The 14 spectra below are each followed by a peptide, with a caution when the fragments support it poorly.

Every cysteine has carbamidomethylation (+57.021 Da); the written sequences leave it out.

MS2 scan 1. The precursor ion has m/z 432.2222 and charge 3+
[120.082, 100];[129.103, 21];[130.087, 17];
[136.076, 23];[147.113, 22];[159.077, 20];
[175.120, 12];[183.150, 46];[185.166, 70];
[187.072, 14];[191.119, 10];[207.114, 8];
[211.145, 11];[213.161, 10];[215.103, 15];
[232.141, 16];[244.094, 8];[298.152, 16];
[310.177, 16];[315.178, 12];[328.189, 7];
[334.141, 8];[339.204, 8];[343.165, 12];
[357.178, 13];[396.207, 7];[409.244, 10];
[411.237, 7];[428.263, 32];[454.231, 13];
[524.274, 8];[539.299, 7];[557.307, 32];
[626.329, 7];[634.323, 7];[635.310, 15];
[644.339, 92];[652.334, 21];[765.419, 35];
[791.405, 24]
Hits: none found

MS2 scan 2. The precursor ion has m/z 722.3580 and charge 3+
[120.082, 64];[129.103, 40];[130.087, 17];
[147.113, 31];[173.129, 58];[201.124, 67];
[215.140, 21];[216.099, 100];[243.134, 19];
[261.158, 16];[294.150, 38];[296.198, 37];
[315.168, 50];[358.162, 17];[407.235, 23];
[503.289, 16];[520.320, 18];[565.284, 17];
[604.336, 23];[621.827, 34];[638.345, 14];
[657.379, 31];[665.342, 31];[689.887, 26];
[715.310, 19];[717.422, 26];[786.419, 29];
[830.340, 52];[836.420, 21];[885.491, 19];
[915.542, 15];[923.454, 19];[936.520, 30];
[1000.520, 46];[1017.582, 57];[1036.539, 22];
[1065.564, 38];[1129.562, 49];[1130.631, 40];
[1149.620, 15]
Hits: no peptide assigned

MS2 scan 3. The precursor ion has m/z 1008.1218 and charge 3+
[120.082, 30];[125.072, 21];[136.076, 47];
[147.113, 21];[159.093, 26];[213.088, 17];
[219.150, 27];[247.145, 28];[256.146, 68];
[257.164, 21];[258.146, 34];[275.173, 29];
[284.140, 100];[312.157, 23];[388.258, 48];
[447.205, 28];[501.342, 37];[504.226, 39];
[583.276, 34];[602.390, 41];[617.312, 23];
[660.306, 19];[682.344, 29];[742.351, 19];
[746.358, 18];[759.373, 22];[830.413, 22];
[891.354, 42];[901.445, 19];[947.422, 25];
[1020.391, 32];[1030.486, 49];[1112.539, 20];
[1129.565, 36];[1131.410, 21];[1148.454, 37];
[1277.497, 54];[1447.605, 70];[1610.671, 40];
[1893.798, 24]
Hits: unknown

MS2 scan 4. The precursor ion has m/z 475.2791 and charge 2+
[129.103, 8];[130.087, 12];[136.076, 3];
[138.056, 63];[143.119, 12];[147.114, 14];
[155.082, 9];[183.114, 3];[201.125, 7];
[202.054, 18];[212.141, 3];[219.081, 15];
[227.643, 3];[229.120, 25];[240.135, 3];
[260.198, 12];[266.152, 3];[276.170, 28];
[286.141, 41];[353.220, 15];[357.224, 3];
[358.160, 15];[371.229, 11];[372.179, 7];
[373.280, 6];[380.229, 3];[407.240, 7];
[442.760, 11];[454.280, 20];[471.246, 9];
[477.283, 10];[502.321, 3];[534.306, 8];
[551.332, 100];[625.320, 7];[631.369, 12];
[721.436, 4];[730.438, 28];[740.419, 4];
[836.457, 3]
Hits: {"LDHPNIIK": "very low, 35%", "IDHPNLLK": "very low, 35%", "other": "very low, 30%"}
Leucine and isoleucine cannot be told apart here.
Assigned peaks, assuming the first: b2 (229.120), y1 (147.114), y2 (260.198), y1-17 (130.087), y1-18 (129.103), a2 (201.125), y3 (373.280), y6 (721.436), y7 (836.457)

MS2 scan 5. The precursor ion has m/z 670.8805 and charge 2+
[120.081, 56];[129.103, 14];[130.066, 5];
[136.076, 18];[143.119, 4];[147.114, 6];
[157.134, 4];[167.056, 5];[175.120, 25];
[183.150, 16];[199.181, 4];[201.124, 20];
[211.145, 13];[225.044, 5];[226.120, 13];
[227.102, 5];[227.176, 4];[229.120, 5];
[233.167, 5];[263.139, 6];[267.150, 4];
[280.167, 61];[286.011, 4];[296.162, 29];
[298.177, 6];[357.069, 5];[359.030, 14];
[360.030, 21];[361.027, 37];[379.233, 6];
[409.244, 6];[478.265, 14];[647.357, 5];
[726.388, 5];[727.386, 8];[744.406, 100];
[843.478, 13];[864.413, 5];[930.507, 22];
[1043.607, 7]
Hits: not identified

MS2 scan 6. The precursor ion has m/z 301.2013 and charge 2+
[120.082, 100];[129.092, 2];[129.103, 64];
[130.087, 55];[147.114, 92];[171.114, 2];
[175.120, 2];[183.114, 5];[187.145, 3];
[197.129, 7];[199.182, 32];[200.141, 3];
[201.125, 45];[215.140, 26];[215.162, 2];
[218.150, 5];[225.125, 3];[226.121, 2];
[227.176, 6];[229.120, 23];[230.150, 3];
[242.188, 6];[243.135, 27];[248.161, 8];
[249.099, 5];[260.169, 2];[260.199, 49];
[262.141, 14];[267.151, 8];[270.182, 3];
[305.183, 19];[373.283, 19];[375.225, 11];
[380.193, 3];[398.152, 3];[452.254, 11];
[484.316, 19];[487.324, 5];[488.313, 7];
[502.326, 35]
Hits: unassigned

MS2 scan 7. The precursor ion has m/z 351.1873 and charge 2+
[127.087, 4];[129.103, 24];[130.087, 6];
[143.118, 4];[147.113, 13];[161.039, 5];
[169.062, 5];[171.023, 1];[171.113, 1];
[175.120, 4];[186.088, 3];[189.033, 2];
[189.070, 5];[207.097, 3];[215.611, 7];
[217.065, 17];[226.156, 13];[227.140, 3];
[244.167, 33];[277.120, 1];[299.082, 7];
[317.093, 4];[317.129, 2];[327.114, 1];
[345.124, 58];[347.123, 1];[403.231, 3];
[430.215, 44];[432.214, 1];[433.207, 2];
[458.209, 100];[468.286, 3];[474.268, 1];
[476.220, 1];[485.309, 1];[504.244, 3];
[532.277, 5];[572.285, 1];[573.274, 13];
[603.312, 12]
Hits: not identified

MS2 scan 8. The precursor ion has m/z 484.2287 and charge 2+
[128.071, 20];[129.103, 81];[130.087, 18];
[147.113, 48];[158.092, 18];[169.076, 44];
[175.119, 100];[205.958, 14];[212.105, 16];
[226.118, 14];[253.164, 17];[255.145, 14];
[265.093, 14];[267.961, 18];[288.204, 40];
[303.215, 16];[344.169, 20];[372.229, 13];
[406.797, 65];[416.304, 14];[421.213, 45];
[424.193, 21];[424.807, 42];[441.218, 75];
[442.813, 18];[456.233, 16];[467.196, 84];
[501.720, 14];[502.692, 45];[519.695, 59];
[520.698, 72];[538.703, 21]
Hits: not identified

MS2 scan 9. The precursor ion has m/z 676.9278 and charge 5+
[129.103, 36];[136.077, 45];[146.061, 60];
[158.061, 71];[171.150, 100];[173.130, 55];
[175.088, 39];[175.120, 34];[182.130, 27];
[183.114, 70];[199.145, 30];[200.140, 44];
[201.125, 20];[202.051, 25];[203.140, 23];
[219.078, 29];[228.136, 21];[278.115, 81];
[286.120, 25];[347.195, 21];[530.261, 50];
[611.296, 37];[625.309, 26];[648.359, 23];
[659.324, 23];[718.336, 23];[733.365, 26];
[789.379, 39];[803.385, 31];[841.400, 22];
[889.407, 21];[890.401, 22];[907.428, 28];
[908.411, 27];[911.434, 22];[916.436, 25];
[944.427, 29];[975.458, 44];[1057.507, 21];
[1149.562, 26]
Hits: unidentified

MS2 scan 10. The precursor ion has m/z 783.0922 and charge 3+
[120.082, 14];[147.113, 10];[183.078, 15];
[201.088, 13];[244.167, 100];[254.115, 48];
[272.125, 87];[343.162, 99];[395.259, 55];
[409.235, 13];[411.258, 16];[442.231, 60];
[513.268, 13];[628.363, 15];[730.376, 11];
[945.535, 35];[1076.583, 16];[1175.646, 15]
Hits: not identified

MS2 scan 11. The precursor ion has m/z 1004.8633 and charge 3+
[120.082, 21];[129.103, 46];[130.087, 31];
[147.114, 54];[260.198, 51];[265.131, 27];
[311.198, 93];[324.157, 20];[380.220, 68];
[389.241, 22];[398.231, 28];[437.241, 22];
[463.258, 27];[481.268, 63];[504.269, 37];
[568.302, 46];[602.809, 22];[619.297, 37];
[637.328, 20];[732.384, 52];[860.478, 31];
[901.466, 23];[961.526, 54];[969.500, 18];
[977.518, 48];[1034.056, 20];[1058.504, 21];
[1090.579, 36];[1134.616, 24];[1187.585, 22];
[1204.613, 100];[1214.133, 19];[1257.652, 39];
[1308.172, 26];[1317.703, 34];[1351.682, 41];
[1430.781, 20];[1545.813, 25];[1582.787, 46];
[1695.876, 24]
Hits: unidentified

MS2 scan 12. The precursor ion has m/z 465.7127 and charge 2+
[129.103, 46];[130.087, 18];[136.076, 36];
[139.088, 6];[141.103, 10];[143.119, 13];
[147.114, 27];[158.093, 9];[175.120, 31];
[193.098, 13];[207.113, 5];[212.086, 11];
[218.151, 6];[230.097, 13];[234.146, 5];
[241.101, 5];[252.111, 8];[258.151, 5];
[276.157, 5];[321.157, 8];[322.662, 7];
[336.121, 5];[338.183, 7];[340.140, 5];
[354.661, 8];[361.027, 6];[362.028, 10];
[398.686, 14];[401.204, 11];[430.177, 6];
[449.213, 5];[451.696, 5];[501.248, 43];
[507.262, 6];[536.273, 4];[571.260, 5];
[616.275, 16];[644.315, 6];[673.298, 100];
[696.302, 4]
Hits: {"FSPTYCR": "very low, 25%", "other": "moderate, 75%"}
Assigned peaks: imm(Y) (136.076), y1 (175.120), y1-17 (158.093), a2 (207.113), y5 (696.302)

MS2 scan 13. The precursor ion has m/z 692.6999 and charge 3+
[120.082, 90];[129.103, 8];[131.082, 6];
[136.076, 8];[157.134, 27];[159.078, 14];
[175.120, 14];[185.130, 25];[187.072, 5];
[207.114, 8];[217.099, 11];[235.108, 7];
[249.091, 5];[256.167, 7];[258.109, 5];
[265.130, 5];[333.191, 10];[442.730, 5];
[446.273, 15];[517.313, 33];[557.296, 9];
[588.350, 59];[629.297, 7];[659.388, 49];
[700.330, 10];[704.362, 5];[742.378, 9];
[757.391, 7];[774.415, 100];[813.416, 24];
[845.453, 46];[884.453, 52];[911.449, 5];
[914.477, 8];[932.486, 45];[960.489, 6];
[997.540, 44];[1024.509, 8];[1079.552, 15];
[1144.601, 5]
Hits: none found

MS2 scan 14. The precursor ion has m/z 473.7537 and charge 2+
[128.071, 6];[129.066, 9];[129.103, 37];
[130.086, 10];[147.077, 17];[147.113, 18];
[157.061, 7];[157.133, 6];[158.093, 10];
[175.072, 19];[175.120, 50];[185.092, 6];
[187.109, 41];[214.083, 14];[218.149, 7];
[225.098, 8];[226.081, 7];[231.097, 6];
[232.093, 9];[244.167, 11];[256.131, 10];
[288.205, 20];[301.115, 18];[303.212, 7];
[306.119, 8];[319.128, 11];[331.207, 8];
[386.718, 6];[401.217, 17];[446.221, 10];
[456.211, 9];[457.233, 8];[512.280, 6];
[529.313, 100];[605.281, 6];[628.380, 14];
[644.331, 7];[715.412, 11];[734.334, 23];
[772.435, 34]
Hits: {"GSSSGSVPIR": "low, 60%", "other": "low, 40%"}
Assigned peaks: y1 (175.120), y2 (288.205), b4-18 (301.115), b3-18 (214.083), y6 (628.380), b4 (319.128), y7 (715.412), y1-17 (158.093), b3 (232.093)

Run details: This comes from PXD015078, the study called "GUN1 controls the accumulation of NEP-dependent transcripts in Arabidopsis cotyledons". Organism of origin: Arabidopsis thaliana. Proteolysis was carried out with trypsin. MS instrument: Q Exactive.